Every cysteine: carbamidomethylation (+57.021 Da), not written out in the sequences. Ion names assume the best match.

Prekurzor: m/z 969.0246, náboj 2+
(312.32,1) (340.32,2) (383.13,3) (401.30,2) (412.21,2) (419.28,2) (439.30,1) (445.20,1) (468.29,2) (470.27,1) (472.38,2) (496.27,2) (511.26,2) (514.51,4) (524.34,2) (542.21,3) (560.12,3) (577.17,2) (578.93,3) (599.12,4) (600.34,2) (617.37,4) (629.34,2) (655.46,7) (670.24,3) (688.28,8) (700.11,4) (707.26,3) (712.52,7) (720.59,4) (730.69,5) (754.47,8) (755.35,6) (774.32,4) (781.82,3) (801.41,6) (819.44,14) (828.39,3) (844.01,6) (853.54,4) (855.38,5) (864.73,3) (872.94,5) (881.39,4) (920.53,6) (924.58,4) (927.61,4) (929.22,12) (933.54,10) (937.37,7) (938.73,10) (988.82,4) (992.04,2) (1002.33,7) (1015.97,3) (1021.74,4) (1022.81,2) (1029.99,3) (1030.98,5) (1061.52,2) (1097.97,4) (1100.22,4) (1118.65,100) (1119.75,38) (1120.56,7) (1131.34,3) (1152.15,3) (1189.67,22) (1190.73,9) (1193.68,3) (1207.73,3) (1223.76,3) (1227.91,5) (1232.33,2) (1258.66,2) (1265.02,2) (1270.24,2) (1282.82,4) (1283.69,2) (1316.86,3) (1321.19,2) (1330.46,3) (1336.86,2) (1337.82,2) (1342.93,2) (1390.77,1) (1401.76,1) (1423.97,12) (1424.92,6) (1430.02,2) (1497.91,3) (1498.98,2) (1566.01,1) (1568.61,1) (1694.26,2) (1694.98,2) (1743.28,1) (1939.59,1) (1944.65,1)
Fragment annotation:
m/z 655.46: y6
m/z 754.47: y7 +V
m/z 853.54: y8 +V
m/z 924.58: y9 +A
m/z 1021.74: y10 +P
m/z 1118.65: y11 +P
m/z 1189.67: y12 +A
m/z 1423.97: y14 +SM[+15.9949]
m/z 712.52: y14++
m/z 819.44: b8
m/z 1282.82: b13
m/z 1497.91: b15 +SQ
m/z 383.13: b4-H2O
m/z 496.27: b5-H2O
m/z 801.41: b8-H2O
m/z 1022.81: y10 M+1
m/z 1119.75: y11 M+1
m/z 1190.73: y12 M+1
m/z 1283.69: b13 M+1
m/z 1424.92: y14 M+1
m/z 1498.98: b15 M+1
Best match: IASEISM[+15.9949]APPAVVSQPVPK - very high
Backbone bonds with an ion: 9 of 18 | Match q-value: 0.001 | Measured neutral mass: 1936.035 Da

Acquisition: The sample material stems from Arabidopsis thaliana. The protease used was trypsin. Instrument for these spectra: LTQ Orbitrap Velos. Fragment tolerance: 0.5 m/z.